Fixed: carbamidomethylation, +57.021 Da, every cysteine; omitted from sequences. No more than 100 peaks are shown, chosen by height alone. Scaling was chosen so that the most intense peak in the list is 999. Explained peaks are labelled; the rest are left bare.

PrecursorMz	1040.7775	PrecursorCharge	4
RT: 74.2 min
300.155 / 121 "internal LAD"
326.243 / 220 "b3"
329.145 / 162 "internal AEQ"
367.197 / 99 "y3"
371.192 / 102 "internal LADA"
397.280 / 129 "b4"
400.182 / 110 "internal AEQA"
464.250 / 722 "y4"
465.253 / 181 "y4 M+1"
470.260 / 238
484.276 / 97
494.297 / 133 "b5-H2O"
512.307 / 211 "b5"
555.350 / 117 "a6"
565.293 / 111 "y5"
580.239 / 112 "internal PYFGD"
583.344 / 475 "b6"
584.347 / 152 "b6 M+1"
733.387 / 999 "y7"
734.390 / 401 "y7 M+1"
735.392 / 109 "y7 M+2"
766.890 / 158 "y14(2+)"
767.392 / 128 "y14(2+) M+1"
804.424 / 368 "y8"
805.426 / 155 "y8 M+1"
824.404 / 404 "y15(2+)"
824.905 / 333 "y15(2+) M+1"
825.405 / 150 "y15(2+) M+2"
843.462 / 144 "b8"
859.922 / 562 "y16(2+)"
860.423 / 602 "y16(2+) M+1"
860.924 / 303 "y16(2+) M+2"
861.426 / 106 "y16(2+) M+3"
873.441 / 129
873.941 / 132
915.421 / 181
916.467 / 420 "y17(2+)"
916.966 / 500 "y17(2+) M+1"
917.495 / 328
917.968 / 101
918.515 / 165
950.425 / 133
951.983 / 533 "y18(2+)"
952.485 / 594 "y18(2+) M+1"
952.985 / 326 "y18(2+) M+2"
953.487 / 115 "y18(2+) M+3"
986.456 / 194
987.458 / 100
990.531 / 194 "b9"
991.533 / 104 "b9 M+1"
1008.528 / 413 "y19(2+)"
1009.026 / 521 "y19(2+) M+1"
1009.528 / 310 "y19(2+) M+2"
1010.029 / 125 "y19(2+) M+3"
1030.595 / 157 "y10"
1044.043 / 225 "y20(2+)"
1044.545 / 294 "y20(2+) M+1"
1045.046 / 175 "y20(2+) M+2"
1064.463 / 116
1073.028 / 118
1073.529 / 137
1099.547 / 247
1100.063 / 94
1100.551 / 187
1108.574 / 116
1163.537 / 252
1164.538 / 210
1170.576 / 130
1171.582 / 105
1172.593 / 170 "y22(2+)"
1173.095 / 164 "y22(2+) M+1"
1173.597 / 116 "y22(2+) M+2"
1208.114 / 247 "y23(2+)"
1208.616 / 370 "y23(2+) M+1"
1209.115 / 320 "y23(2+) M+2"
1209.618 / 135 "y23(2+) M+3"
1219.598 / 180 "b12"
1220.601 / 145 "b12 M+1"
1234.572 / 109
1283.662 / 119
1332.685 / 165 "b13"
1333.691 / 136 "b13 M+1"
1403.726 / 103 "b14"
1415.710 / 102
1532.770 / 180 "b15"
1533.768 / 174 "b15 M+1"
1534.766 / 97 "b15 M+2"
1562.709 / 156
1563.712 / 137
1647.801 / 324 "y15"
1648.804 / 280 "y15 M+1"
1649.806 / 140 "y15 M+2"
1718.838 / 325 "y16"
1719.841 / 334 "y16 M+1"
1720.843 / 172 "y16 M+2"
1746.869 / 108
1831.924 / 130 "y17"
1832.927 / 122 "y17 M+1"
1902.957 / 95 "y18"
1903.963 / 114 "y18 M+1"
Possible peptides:
1. VLLADAPYFGDGLAENVAEQALAIAN(deam)DYSHILAPATPYGK, confident, 99%
Modified residues: deamidation on N26
Elemental formula: C190H287N45O60
Theoretical neutral mass: 4159.0790 Da
Precursor error: +0.5 ppm
Share of listed intensity explained: 81%
Cleavages seen: 25 of 39
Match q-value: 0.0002
Protein: Electron transfer flavoprotein subunit alpha (fixB, Q0KDF9)
Protein positions: 57-96
Taxon: Cupriavidus necator
Precursor neutral mass: 4159.081 Da
Order not fixed by the main ion series: V1-L3, P7-Y8, G10-G12, N16-V17, E19-Q20, D27-H30, P34-A35, Y38-K40

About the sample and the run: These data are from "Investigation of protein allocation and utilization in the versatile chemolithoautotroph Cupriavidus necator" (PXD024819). Sample from Cupriavidus necator H16. Conditions of this sample: strain: H16 (DSM 428); genome: GCA_000009285.2; material: whole cells; setting: chemostat steady state; medium: minimal medium, ammonium limitation (fructose carbon source); dilution rate: 0.20 per hour. Protein digestion was performed with trypsin. Fragmentation was carried out by HCD, with Q Exactive HF as the instrument.